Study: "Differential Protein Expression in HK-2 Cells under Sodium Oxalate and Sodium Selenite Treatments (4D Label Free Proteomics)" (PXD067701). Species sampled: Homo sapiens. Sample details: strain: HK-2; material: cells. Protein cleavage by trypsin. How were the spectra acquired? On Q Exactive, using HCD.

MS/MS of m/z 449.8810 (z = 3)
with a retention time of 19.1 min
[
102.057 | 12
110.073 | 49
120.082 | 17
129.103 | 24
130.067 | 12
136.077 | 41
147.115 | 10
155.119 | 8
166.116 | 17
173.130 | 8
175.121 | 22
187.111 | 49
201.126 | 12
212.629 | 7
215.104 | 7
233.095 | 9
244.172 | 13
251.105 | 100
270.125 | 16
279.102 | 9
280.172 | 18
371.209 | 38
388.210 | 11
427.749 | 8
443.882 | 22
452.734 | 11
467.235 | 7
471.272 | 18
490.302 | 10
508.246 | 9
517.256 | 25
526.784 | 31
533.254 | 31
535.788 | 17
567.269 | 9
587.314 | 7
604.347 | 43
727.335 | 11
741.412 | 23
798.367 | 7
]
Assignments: 175.121 -> y_1+ | 533.254 -> y_4+ | 727.335 -> y_6+ | 798.367 -> y_7+ | 567.269 -> y_10++ | 215.104 -> b_2+ | 187.111 -> a_2+ | 443.882 -> parent-H2O+++ | 110.073 -> imm H | 120.082 -> imm F
Best hit: DVTSFAGHPC(+57.02)TR
Certainty: leaning, 75%
Precursor neutral mass: 1346.621 Da